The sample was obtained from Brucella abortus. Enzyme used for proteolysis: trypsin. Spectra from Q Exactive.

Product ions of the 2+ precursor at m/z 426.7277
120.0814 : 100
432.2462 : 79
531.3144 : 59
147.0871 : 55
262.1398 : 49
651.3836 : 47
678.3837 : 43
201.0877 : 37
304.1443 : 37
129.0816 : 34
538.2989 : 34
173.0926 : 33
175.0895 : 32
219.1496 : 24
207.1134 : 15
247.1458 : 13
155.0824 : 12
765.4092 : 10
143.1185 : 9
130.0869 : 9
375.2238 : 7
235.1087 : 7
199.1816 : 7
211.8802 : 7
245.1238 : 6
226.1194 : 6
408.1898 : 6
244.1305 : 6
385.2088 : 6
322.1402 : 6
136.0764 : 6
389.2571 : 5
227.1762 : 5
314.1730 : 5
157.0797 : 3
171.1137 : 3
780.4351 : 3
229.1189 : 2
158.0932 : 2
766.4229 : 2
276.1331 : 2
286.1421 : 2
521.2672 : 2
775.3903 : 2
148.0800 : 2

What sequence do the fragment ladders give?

Precursor m/z 426.7277 at 2+ works out to 851.441 Da neutral mass.

With water plus a proton (19.018) as the starting point, the y ladder from the C-terminus reads:
y2 262.1398: +243.1220 = a gap that fits D + K, or R + S (order open)
y3 375.2238: +113.0840 = L/I
y4 432.2462: +57.0224 = G
y5 531.3144: +99.0682 = V
y6 678.3837: +147.0693 = F
y7 765.4092: +87.0255 = S
The last y ion falls 87.04 short of MH+, which corresponds to S

So far the sequence reads SSFVGL<gap 243.1220>, with masses in place of the unread parts. Read L as L or I.

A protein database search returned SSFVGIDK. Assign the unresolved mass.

- DK: calculated 243.122, observed 243.1220
Total: 851.439 Da calculated, 851.441 Da from the precursor.

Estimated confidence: confident, 99%
Ions assigned: y2 at 262.1398, y3 at 375.2238, y4 at 432.2462, y5 at 531.3144, y6 at 678.3837, y7 at 765.4092, b3 at 322.1402, y1-NH3 at 130.0869, y2-H2O at 244.1305, internal-GI-CO at 143.1185, internal-GI at 171.1137, internal-SF-CO at 207.1134, internal-FV-CO at 219.1496, internal-ID at 229.1189, internal-SF at 235.1087, internal-FV at 247.1458, internal-GID at 286.1421, internal-VGID at 385.2088, immonium F at 120.0814